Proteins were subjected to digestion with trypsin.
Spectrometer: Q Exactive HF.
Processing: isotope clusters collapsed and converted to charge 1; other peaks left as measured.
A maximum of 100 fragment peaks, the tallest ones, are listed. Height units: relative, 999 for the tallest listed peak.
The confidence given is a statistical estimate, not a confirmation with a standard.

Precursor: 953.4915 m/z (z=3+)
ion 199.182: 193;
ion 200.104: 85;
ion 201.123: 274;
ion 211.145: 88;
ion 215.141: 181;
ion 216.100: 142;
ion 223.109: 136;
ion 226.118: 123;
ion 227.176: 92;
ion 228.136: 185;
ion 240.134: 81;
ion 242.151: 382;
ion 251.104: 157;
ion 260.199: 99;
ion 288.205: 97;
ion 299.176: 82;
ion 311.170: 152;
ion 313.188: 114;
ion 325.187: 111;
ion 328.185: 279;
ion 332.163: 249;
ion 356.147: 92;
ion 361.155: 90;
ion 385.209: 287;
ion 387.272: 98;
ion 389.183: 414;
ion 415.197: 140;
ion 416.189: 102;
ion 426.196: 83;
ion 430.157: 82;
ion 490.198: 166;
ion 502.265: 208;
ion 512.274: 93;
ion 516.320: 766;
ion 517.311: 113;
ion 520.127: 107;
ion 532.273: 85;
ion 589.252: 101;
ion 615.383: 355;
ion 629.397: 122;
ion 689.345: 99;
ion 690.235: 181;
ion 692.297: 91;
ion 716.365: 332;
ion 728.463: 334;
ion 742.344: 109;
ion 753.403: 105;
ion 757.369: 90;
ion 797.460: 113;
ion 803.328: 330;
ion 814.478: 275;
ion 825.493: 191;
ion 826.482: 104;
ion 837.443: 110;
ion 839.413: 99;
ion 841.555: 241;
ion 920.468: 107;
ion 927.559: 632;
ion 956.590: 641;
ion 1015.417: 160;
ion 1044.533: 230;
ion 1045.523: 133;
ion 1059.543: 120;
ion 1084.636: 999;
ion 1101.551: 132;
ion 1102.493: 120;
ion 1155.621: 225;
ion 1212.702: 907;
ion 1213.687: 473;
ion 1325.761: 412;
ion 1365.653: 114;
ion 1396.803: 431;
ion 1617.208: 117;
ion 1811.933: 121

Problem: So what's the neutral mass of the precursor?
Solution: Computed: 2857.453 Da. Method: (m/z − 1.00728) × 3.

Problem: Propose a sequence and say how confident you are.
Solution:
1. VADC[+57.0215]EDITESTLQALQQDLLVEVLR (fairly confident, 90%)

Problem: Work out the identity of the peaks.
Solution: [(288.205, "y2"), (313.188, "int. LQA"), (328.185, "int. VEV"), (387.272, "y3"), (516.320, "y4"), (615.383, "y5"), (690.235, "b6"), (728.463, "y6"), (803.328, "b7"), (841.555, "y7"), (920.468, "y24^3"), (956.590, "y8"), (1015.417, "b9-H2O"), (1084.636, "y9"), (1212.702, "y10"), (1325.761, "y11"), (1396.803, "y12")]